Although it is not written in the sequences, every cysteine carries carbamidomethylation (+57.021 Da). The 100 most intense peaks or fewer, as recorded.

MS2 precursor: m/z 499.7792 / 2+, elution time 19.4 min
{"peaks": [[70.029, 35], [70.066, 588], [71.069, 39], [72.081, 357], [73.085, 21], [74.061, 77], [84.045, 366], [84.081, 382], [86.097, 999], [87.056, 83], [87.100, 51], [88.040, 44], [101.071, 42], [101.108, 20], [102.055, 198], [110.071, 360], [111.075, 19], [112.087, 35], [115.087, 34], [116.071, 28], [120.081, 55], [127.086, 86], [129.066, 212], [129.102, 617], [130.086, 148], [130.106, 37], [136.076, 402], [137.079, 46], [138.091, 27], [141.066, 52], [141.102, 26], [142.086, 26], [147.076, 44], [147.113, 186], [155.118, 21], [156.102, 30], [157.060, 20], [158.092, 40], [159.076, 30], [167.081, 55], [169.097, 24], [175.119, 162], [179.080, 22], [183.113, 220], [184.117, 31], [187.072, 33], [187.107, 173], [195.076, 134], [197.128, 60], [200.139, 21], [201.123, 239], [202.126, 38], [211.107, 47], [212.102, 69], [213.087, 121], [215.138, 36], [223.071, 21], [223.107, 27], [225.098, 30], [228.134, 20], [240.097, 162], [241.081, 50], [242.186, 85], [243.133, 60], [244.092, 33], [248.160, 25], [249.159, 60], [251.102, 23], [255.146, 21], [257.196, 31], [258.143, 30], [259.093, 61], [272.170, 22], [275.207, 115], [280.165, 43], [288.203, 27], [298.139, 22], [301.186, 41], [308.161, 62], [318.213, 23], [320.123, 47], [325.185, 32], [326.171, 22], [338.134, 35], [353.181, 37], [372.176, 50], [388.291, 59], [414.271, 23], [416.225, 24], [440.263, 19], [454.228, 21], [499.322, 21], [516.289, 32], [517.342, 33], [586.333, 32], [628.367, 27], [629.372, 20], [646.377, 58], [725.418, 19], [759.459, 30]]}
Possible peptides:
  [Gln->pyro-Glu]-QQLEEKIK - 30%
  [Gln->pyro-Glu]-QQLEEKLK - 30%
  [Gln->pyro-Glu]-QQIEEKLK - 30%
The I/L forms fit the peaks equally well.
Assigned peaks (first sequence): L/I immonium (86.097), y1-H2O+ (129.102), K-NH3 immonium (84.081), a1+ (84.045), E immonium (102.055), y1+ (147.113), b2+ (240.097), y1-NH3+ (130.086), y2-H2O+ (242.186), a2+ (212.102), y3+ (388.291), y5+ (646.377), L/I immonium isotope (87.100), internal LEE (372.176), Q immonium (101.071), y1-H2O+ isotope (130.106), b3+ (353.181), a3+ (325.185), y6+ (759.459), y5-H2O+ (628.367), b2-NH3+ (223.071), y4-H2O+ (499.322), y5-H2O+ isotope (629.372), K immonium (101.108)

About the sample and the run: Digestion protease: trypsin. Tandem mass spectra were obtained by HCD.